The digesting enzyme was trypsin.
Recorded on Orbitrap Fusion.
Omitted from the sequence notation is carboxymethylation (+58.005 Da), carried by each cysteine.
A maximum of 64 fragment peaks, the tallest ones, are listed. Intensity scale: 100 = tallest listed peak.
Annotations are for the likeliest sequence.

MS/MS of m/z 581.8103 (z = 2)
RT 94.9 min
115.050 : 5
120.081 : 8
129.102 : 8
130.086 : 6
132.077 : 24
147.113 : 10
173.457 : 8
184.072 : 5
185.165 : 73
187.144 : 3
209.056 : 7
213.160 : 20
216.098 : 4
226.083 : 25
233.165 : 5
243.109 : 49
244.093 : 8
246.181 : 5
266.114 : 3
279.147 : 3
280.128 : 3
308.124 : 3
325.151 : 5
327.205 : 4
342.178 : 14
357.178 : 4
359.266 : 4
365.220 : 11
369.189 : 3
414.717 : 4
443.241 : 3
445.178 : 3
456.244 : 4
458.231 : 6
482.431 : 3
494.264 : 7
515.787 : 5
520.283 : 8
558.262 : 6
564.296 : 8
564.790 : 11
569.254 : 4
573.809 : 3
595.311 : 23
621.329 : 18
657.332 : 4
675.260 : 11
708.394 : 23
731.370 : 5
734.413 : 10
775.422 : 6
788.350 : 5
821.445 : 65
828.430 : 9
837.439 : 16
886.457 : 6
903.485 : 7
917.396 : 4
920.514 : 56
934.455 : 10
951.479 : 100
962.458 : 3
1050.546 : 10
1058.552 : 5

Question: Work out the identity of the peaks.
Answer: y1-H2O = 129.10 | y1-NH3 = 130.09 | y1 = 147.11 | b2-NH3 = 226.08 | b2 = 243.11 | y2 = 246.18 | b3-NH3 = 325.15 | b3 = 342.18 | y3 = 359.27 | y9-H2O++ = 515.79 | y4 = 520.28 | y5 = 621.33 | y6 = 734.41 | y7 = 821.45 | y8-NH3 = 903.49 | y8 = 920.51

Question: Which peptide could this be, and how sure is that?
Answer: NQVSLTCLVK
Confidence in the match: confident, 99%

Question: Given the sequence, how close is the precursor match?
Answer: With a calculated m/z of 581.8105, the error comes to -0.3 ppm.

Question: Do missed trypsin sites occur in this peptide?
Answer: No site was missed.

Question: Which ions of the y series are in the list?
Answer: y1, y2, y3, y4, y5, y6, y7 and y8.